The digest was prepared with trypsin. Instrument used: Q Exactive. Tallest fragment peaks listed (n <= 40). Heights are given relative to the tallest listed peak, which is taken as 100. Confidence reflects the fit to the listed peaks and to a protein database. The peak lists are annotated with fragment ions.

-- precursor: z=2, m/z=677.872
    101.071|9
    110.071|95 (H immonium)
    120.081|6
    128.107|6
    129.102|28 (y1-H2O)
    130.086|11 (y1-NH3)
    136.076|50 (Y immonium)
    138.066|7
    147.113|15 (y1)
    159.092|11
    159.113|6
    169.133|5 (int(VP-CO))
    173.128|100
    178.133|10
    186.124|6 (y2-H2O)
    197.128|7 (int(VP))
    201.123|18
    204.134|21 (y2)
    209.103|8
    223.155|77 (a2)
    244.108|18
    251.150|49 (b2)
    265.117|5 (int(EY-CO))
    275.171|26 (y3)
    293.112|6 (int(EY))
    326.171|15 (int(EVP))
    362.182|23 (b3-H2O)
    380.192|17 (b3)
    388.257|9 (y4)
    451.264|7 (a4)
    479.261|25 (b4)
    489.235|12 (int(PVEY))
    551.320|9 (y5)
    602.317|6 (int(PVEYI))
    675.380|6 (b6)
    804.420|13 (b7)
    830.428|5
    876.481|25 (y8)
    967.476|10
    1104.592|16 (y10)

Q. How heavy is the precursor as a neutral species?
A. Multiplying (m/z − 1.00728) by 2 gives a neutral mass of 1353.729 Da.

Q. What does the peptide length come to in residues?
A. It has 12 residues.

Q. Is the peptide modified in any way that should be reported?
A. No modifications to list.

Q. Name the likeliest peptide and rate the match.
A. HIEVPVEYIAGK
ID confidence: very strong

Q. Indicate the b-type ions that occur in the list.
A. b2, b3, b4, b6 and b7.